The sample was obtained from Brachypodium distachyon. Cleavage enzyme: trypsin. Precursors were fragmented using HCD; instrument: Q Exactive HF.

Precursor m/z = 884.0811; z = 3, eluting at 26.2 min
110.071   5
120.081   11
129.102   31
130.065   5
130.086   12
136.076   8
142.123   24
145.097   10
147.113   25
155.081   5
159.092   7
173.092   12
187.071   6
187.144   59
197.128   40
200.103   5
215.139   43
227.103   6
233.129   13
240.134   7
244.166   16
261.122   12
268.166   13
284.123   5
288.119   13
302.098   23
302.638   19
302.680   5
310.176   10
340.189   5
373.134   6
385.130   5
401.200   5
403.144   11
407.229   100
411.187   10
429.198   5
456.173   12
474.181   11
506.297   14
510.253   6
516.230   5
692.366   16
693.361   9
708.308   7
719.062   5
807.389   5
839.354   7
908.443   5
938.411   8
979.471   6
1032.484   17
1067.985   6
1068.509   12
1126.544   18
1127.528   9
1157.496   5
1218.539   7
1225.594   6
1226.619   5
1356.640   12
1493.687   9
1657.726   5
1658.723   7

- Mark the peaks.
  110.071 (imm. H); 120.081 (imm. F); 129.102 (y1-18); 130.086 (y1-17); 136.076 (imm. Y); 145.097 (int TA-28); 147.113 (y1); 155.081 (int PG); 159.092 (imm. W); 173.092 (int TA); 187.071 (int AD); 187.144 (a2); 197.128 (b2-18); 215.139 (b2); 233.129 (int PY-28); 261.122 (int PY); 268.166 (b3-18); 284.123 (int DAP); 288.119 (int TAD); 302.098 (int ADD); 310.176 (y2); 373.134 (int ADDA); 401.200 (b4); 403.144 (int TADD); 407.229 (y3); 506.297 (y4); 516.230 (b5); 692.366 (y6); 708.308 (int PGETWH); 807.389 (y7); 908.443 (y8); 979.471 (y9); 1032.484 (y18^2+); 1067.985 (y19^2+); 1126.544 (y10); 1157.496 (b11); 1218.539 (y22^2+); 1225.594 (y11); 1356.640 (y12); 1493.687 (y13)

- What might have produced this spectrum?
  {"ITADDAPGETWHMVFATDGEVPYK": "99%"}

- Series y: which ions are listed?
  y1, y2, y3, y4, y6, y7, y8, y9, y10, y11, y12, y13, y18, y19 and y22.

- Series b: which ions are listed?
  b2, b4, b5 and b11.

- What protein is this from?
  Ferredoxin--NADP reductase, chloroplastic (LOC100844703, I1H1Z5), residues 100 to 123.

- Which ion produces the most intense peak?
  The ion at m/z 407.229 is y3, corresponding to the last 3 residues (PYK), charge 1+.